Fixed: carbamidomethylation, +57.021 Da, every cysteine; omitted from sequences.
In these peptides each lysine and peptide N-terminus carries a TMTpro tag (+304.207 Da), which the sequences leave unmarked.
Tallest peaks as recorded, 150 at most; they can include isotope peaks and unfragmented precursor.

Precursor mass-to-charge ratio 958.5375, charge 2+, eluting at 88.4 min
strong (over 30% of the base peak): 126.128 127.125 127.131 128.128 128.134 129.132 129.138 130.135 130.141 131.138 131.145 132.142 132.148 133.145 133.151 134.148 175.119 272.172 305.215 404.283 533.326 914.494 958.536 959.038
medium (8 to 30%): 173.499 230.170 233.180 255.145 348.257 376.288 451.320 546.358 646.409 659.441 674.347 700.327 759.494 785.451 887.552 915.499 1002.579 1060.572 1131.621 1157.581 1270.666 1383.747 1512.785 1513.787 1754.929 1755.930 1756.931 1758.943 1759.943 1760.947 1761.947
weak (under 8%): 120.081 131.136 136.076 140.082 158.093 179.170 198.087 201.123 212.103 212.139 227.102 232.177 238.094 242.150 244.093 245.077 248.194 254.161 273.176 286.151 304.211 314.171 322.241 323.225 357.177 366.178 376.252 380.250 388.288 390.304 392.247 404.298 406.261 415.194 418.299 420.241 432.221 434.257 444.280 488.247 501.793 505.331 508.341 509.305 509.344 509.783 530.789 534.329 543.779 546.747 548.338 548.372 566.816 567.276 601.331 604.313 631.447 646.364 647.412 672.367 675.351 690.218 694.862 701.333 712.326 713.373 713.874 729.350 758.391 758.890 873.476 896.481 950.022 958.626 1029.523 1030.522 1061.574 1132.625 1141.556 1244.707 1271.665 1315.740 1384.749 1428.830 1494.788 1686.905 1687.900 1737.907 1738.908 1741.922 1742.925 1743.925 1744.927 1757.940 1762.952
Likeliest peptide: VELLQDELALSEPR (very strong)
Modified residues: only the fixed ones; Precursor mass error: +0.9 ppm; Stretches of unproven order: S11-E12
Annotation:
| m/z | ion |
|---|---|
| 175.119 | y(1) |
| 272.172 | y(2) |
| 488.247 | y(4) |
| 601.331 | y(5) |
| 672.367 | y(6) |
| 785.451 | y(7) |
| 914.494 | y(8) |
| 1029.523 | y(9) |
| 1157.581 | y(10) |
| 1270.666 | y(11) |
| 1383.747 | y(12) |
| 1512.785 | y(13) |
| 404.283 | b(1) |
| 533.326 | b(2) |
| 646.409 | b(3) |
| 759.494 | b(4) |
| 887.552 | b(5) |
| 1002.579 | b(6) |
| 1131.621 | b(7) |
| 1244.707 | b(8) |
| 1315.740 | b(9) |
| 1428.830 | b(10) |
| 158.093 | y(1)-NH3 |
| 254.161 | y(2)-H2O |
| 255.145 | y(2)-NH3 |
| 896.481 | y(8)-H2O |
| 1494.788 | y(13)-H2O |
| 376.288 | a(1) |
| 505.331 | a(2) |
| 950.022 | prec-NH3²⁺ |
| 958.536 | prec²⁺ |
| 201.123 | int LS |
| 227.102 | int EP |
| 242.150 | int LQ |
| 244.093 | int QD |
| 245.077 | int DE |
| 314.171 | int ELA |
| 357.177 | int LQD |
| 305.215 | intact tag |
| 126.128 | reporter |
| 127.125 | reporter |
| 127.131 | reporter |
| 128.128 | reporter |
| 128.134 | reporter |
| 129.132 | reporter |
| 129.138 | reporter |
| 130.135 | reporter |
| 130.141 | reporter |
| 131.136 | reporter |
| 131.138 | reporter |
| 131.145 | reporter |
| 132.142 | reporter |
| 132.148 | reporter |
| 133.145 | reporter |
| 133.151 | reporter |
| 134.148 | reporter |
| 273.176 | y(2) 13C |
| 534.329 | b(2) 13C |
| 647.412 | b(3) 13C |
| 915.499 | y(8) 13C |
| 959.038 | prec²⁺ 13C |
| 1030.522 | y(9) 13C |
| 1132.625 | b(7) 13C |
| 1271.665 | y(11) 13C |
| 1384.749 | y(12) 13C |
| 1513.787 | y(13) 13C |

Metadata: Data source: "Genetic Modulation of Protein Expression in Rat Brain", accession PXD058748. Sampled organism(s): Rattus norvegicus. Sample conditions: material: whole brain. Enzyme: trypsin. Peptides were fragmented with HCD and the spectra were recorded on Orbitrap Fusion.